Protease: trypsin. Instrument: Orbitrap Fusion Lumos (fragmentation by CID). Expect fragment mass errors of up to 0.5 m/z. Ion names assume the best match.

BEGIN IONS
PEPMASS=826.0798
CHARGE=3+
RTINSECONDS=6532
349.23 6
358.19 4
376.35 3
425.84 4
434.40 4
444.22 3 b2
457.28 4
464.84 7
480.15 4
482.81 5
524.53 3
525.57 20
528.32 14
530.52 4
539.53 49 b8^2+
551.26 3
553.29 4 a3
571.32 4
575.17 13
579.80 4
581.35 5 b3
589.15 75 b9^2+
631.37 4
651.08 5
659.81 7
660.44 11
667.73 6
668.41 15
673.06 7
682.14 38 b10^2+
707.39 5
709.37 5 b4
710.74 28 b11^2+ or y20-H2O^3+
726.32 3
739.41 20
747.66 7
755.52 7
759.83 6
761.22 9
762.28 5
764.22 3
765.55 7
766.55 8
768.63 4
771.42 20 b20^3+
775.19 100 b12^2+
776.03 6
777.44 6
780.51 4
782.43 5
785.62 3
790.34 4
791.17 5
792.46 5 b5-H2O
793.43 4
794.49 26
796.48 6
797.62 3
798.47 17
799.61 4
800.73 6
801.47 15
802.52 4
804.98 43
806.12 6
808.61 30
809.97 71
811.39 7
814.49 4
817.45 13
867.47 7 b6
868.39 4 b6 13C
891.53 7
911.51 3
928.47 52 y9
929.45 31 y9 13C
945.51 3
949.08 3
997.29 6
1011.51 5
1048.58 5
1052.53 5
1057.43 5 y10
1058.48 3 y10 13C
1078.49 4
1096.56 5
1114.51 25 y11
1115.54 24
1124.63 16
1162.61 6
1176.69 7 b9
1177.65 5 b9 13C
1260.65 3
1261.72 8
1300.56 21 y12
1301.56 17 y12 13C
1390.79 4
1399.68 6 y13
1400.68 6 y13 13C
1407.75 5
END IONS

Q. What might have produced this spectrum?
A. (tmt)-VDHQTGPIVWGEPGTNGQHAF (firm)